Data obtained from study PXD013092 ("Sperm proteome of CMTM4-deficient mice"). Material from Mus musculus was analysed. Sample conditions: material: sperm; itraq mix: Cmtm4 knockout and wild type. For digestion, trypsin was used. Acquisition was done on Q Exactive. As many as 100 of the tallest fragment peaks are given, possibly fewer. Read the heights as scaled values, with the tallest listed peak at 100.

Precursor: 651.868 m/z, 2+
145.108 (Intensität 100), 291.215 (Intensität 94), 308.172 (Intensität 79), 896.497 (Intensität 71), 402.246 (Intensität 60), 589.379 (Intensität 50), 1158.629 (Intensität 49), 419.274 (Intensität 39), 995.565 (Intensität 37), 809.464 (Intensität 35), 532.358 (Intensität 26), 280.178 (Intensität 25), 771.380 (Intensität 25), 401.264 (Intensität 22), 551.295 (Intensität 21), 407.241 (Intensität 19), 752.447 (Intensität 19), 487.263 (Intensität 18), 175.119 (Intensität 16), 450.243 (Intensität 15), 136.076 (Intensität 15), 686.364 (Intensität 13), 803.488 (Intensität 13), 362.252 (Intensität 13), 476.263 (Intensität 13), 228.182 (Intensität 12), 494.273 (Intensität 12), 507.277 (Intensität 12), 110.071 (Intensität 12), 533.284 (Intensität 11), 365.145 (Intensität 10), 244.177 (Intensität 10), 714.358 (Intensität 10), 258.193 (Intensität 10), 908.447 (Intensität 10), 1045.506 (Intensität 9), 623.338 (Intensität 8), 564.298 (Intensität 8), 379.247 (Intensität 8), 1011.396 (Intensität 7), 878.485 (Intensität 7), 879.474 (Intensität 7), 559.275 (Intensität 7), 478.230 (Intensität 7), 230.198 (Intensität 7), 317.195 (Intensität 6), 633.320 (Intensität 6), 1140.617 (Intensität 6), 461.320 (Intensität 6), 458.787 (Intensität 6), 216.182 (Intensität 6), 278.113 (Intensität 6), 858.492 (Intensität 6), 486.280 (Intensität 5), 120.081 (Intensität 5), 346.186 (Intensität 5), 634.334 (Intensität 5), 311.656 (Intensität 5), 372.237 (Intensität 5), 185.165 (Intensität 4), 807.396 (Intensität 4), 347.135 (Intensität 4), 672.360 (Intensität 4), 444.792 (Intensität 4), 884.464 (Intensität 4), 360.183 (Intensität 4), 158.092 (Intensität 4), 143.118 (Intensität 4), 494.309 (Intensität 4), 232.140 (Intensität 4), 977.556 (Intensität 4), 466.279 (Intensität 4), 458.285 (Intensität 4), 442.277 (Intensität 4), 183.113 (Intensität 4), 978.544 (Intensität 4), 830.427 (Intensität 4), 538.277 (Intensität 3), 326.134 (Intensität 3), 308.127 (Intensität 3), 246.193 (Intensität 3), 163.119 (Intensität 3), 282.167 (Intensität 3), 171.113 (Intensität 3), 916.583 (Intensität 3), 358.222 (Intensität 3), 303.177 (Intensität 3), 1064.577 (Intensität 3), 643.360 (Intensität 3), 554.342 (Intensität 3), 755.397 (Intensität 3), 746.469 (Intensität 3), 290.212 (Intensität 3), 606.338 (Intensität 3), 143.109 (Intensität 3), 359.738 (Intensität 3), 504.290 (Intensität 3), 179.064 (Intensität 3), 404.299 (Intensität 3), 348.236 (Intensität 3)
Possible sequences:
* (itraq4)-YVSGYGLQK(itraq4) (confidence 99%)
Theoretical neutral mass: 1301.7223 Da
Matched intensity: 67%
Cleavages seen: 8 of 8
Taxon: Mus musculus
Observed mass: 1301.721 Da
Order taken from the database: none
Fragment assignments:
291.215 → y1+
419.274 → y2+
532.358 → y3+
589.379 → y4+
752.447 → y5+
809.464 → y6+
896.497 → y7+
995.565 → y8+
308.172 → b1+
407.241 → b2+
494.273 → b3+
551.295 → b4+
714.358 → b5+
771.380 → b6+
884.464 → b7+
401.264 → y2-H2O+
402.246 → y2-NH3+
878.485 → y7-H2O+
879.474 → y7-NH3+
977.556 → y8-H2O+
978.544 → y8-NH3+
476.263 → b3-H2O+
533.284 → b4-H2O+
280.178 → a1+
379.247 → a2+
466.279 → a3+
686.364 → a5+
643.360 → p-NH3++
143.118 → int GL-CO
171.113 → int GL
278.113 → int GYG
308.127 → int SGY
365.145 → int SGYG
136.076 → Y immonium
145.108 → cleaved tag